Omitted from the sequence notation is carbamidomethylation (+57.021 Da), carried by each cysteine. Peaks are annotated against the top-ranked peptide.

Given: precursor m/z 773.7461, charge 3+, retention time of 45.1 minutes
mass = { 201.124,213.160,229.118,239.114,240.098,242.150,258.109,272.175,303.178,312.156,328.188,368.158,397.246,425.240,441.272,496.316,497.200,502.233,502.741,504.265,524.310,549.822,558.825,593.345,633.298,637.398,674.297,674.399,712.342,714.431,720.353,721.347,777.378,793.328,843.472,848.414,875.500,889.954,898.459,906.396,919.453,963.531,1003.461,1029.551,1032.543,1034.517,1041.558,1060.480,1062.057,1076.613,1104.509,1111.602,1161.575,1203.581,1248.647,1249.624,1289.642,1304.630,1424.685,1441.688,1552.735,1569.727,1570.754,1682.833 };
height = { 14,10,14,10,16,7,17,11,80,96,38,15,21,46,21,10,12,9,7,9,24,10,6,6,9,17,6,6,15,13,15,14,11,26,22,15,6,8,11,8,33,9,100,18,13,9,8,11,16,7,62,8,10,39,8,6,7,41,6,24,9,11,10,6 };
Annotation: y2 +QR 303.18 | y5 +NTD 633.30 | y6 +C 793.33 | y8 +PI 1003.46 | y8(2+) 502.23 | y9 +T 1104.51 | y10 +V 1203.58 | y11 +T 1304.63 | y12 +H 1441.69 | y12(2+) 721.35 | y13 +Q 1569.73 | y14 +I 1682.83 | y15(2+) +I 898.46 | y18(2+) +DLV 1062.06 | y19(2+) +V 1111.60 | b3 +PVD 312.16 | b4 +L 425.24 | b5 +V 524.31 | b6 +I 637.40 | b10(2+) 558.83 | y12-H2O(2+) 712.34 | y13-NH3 1552.74 | y15-NH3(2+) 889.95 | b10-H2O(2+) 549.82 | a4 397.25 | a5 496.32 | internal TV 201.12 | internal LV 213.16 | internal DL 229.12 | internal HT 239.11 | internal IQ 242.15 | internal VDL 328.19 | internal DLVI 441.27
Putative IDs: {"PVDLVIIQHTVTPICNTDQR": "99%"}
Modified residues: only the fixed ones; Calculated mass: 2318.2053 Da; Error: +4.8 ppm; Intensity explained: 70%; Bonds covered: 15 of 19; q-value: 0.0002; Source protein: Peptidoglycan recognition protein (Q8ITT1); Residues the ladder does not order: P13-I14, N16-D18, Q19-R20

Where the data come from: Sample source (organism): Galleria mellonella. The sample: material: saliva; time: larva; medium: beeswax. The peptides result from digestion with trypsin. Recorded on Q Exactive HF.